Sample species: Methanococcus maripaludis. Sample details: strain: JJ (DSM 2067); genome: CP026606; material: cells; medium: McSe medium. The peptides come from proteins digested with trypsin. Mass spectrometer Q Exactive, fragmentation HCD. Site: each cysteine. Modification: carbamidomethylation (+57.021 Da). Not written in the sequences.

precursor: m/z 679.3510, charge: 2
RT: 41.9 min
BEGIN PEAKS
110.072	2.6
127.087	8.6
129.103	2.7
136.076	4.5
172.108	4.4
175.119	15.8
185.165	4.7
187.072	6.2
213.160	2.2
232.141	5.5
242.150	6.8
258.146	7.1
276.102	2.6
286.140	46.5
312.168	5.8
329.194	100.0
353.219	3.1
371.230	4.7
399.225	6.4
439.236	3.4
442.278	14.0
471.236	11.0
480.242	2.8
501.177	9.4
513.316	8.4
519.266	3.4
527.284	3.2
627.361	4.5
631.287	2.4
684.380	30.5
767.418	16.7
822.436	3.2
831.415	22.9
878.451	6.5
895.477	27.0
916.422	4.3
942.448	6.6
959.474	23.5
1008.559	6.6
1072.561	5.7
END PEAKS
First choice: ADVIQM[+15.9949]GNALPGR, probability 0.99
Chemical formula: C56H96N18O19S
Theoretical neutral mass: 1356.6820 Da
Precursor error: +4.0 ppm
Share of listed intensity explained: 86%
Fragment annotation:
BEGIN PEAKS
110.072	2.6 [?]
127.087	8.6 [?]
129.103	2.7 [?]
136.076	4.5 [?]
172.108	4.4 [?]
175.119	15.8 [y1]
185.165	4.7 [int VI-CO]
187.072	6.2 [b2]
213.160	2.2 [int VI]
232.141	5.5 [y2]
242.150	6.8 [int IQ]
258.146	7.1 [a3]
276.102	2.6 [int QM[+15.9949]]
286.140	46.5 [b3]
312.168	5.8 [y3-NH3]
329.194	100.0 [y3]
353.219	3.1 [?]
371.230	4.7 [a4]
399.225	6.4 [b4]
439.236	3.4 [?]
442.278	14.0 [y4]
471.236	11.0 [?]
480.242	2.8 [y9^2]
501.177	9.4 [?]
513.316	8.4 [y5]
519.266	3.4 [?]
527.284	3.2 [b5]
627.361	4.5 [y6]
631.287	2.4 [?]
684.380	30.5 [y7]
767.418	16.7 [y8-CH4SO]
822.436	3.2 [?]
831.415	22.9 [y8]
878.451	6.5 [?]
895.477	27.0 [y9-CH4SO]
916.422	4.3 [b9]
942.448	6.6 [y9-NH3]
959.474	23.5 [y9]
1008.559	6.6 [y10-CH4SO]
1072.561	5.7 [y10]
END PEAKS